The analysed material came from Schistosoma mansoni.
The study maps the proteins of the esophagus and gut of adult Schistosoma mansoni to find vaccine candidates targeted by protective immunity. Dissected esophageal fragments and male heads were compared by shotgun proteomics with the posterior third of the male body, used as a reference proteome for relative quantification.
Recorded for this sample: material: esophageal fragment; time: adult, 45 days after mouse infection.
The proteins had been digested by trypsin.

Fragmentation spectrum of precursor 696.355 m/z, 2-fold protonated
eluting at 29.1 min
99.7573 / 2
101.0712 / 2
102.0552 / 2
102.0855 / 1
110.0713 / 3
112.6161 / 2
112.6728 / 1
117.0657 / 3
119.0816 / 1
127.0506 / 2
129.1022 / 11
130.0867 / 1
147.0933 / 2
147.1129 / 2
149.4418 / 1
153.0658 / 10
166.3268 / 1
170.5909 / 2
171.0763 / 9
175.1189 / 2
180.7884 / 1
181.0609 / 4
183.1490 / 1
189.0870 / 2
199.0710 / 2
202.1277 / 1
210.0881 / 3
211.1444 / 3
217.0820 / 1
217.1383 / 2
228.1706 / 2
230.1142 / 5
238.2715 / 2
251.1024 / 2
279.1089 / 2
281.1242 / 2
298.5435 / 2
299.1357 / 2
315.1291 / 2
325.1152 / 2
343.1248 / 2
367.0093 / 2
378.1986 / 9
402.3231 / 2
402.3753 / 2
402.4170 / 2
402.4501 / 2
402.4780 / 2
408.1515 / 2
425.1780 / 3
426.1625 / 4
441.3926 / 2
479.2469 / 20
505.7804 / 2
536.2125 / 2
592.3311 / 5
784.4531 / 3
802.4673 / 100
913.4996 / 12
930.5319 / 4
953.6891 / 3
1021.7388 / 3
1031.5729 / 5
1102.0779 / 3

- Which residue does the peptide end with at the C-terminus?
  The residue is lysine (K).

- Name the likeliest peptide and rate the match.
  ESGSTQPLLTSGSK - 0.99

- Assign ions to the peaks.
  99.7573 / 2 ?
101.0712 / 2 imm Q
102.0552 / 2 a1
102.0855 / 1 ?
110.0713 / 3 ?
112.6161 / 2 ?
112.6728 / 1 ?
117.0657 / 3 ?
119.0816 / 1 ?
127.0506 / 2 ?
129.1022 / 11 y1-18
130.0867 / 1 y1-17
147.0933 / 2 ?
147.1129 / 2 y1
149.4418 / 1 ?
153.0658 / 10 ?
166.3268 / 1 ?
170.5909 / 2 ?
171.0763 / 9 ?
175.1189 / 2 ?
180.7884 / 1 ?
181.0609 / 4 ?
183.1490 / 1 int(PL-28)
189.0870 / 2 a2
199.0710 / 2 b2-18
202.1277 / 1 ?
210.0881 / 3 ?
211.1444 / 3 int(PL)
217.0820 / 1 b2
217.1383 / 2 ?
228.1706 / 2 ?
230.1142 / 5 int(TQ)
238.2715 / 2 ?
251.1024 / 2 ?
279.1089 / 2 ?
281.1242 / 2 ?
298.5435 / 2 ?
299.1357 / 2 ?
315.1291 / 2 ?
325.1152 / 2 ?
343.1248 / 2 b4-18
367.0093 / 2 ?
378.1986 / 9 y4
402.3231 / 2 ?
402.3753 / 2 ?
402.4170 / 2 ?
402.4501 / 2 ?
402.4780 / 2 ?
408.1515 / 2 ?
425.1780 / 3 ?
426.1625 / 4 ?
441.3926 / 2 ?
479.2469 / 20 y5
505.7804 / 2 ?
536.2125 / 2 ?
592.3311 / 5 y6
784.4531 / 3 y8-18
802.4673 / 100 y8
913.4996 / 12 y9-17
930.5319 / 4 y9
953.6891 / 3 ?
1021.7388 / 3 ?
1031.5729 / 5 y10
1102.0779 / 3 ?

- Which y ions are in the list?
  y1, y4, y5, y6, y8, y9 and y10.

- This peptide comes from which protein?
  KH domain-containing protein (A0A3Q0KL47), residues 215 to 228.

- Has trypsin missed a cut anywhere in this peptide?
  Missed sites: 0.